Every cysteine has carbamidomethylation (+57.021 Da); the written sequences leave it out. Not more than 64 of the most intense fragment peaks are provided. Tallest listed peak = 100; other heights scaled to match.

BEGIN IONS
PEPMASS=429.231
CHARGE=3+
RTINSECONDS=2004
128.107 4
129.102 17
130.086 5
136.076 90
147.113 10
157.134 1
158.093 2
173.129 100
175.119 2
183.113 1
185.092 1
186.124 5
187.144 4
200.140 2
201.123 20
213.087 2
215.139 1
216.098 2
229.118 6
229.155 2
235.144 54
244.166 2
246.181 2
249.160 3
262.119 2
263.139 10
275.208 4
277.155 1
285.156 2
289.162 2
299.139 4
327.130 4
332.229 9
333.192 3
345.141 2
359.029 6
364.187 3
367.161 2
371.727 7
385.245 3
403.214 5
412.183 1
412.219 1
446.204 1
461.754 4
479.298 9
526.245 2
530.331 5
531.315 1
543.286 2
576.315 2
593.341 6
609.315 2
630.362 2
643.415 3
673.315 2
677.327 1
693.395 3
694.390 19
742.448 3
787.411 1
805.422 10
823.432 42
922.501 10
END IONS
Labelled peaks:
y(1) 147.11
y(2) 275.21
y(3) 332.23
y(4) 479.30
y(5) 593.34
y(6) 694.39
y(7) 823.43
y(7)++ 412.22
y(8) 922.50
y(8)++ 461.75
y(9)++ 543.29
b(2) 201.12
b(3) 364.19
y(1)-H2O 129.10
y(1)-NH3 130.09
y(5)-NH3 576.32
y(7)-H2O 805.42
y(7)-H2O++ 403.21
b(2)-H2O 183.11
a(2) 173.13
GK internal 186.12
TN internal 216.10
VE internal 229.12
YV-CO internal 235.14
LY-CO internal 249.16
NF internal 262.12
YV internal 263.14
LY internal 277.16
ETN-H2O internal 327.13
FGK internal 333.19
ETN internal 345.14
imm. Y 136.08
Possible peptides:
1) SLYVETNFGKK - 0.99
PTMs: none | Calculated mass: 1284.6714 Da | Share of listed intensity explained: 85% | Cleavages seen: 9 of 10 | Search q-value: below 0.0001 | Order not fixed by the main ion series: S1-L2

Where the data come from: Species listed for the study: Sulfurospirillum multivorans and Sulfurospirillum cavolei NBRC 109482. Conditions of this sample: material: cells; extract: crude extract, short SDS gel cleanup. The digesting enzyme was trypsin. Spectra were recorded on Orbitrap Fusion using HCD fragmentation.